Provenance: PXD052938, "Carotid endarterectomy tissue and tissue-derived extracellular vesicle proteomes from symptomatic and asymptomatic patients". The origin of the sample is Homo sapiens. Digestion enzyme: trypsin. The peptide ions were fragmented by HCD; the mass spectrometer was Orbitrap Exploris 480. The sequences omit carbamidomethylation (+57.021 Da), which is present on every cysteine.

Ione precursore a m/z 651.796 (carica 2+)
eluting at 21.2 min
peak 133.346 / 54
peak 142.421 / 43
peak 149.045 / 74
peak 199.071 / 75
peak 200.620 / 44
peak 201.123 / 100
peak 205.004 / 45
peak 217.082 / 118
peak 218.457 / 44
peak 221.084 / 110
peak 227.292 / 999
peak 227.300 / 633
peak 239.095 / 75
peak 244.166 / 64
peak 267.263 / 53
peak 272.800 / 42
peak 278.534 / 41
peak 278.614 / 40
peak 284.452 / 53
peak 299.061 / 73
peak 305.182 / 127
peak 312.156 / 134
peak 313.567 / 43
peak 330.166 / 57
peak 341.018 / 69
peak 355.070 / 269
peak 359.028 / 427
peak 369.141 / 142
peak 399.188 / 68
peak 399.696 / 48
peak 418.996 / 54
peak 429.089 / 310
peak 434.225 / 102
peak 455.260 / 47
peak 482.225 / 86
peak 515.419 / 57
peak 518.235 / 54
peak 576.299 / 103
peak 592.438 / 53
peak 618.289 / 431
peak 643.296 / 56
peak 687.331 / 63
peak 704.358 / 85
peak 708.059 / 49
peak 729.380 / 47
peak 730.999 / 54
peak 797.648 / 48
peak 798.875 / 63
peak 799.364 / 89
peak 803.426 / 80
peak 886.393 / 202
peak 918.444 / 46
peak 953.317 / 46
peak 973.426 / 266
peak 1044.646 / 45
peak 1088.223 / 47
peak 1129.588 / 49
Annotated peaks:
y3 305.18
y4 434.23
y6 799.36
y7 886.39
y8 973.43
b2 217.08
b3 330.17
y2-NH3 201.12
y5-H2O 618.29
b2-H2O 199.07
b3-H2O 312.16
b4-H2O 399.19
Candidate: ESLSSYW(+15.99)ESAK
Estimated probability: 0.75